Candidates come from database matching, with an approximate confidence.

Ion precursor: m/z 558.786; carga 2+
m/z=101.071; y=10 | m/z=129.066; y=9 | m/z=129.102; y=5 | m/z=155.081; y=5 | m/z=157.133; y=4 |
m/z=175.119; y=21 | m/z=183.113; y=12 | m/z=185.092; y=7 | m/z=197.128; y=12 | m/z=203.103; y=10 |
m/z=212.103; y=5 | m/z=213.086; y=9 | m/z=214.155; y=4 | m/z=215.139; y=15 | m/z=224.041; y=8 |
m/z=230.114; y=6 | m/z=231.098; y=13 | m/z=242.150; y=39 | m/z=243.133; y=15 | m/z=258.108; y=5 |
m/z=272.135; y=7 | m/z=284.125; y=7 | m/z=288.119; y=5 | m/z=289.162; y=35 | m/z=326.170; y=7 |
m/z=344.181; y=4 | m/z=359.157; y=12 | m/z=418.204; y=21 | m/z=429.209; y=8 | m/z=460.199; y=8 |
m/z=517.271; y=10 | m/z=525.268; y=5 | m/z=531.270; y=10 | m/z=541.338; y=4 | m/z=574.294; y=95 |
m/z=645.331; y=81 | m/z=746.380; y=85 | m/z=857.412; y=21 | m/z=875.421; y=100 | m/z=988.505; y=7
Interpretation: unidentified

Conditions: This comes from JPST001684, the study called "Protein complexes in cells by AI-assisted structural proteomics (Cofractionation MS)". Sample organism: Bacillus subtilis subsp. subtilis str. 168. The sample: strain: 168. Digested with trypsin. Run on Q Exactive.